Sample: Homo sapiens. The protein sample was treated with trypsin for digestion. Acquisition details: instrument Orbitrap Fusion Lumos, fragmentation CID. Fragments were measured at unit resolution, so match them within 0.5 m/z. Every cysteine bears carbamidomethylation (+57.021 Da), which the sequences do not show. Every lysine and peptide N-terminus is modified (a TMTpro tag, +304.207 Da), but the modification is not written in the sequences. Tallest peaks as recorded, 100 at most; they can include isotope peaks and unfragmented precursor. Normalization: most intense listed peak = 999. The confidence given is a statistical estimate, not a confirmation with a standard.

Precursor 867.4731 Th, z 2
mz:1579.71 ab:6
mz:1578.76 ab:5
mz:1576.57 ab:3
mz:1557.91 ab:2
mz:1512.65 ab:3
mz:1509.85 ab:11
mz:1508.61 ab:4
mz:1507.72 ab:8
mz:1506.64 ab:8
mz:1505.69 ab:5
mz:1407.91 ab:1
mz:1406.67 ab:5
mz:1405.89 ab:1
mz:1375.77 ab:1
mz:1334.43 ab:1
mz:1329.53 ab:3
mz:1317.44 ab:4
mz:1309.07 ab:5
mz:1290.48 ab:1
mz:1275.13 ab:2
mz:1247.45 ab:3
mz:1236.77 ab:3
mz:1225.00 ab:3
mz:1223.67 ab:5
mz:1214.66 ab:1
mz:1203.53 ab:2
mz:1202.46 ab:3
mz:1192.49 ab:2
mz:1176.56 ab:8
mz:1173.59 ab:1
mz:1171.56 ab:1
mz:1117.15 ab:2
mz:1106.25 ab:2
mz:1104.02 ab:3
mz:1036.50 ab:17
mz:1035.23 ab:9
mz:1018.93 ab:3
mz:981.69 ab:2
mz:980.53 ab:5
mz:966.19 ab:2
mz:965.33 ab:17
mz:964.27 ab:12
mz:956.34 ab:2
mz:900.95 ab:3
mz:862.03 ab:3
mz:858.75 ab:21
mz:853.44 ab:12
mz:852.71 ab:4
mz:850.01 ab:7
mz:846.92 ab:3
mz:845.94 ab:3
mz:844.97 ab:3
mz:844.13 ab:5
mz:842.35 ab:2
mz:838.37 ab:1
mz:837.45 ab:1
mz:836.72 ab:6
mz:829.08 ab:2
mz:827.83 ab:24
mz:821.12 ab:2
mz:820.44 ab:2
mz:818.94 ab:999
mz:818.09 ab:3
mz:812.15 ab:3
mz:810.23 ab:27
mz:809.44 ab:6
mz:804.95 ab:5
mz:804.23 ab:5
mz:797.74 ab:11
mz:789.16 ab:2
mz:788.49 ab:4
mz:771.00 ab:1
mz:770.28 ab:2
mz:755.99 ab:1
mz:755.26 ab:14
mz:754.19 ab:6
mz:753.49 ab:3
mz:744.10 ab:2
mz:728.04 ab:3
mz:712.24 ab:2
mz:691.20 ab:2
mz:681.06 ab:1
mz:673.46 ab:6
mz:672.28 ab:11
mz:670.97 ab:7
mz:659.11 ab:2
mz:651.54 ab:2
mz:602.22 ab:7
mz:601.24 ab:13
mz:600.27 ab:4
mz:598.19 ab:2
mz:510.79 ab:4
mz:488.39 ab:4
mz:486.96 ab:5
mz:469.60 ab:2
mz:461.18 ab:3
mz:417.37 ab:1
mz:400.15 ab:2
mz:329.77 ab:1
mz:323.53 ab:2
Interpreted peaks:
prec-H3PO4++ 818.94
ID: RAS[+79.9663]APLPGLSAPGR
Chance of being right: 55%
Could also be: none found
Precursor neutral mass: 1732.932 Da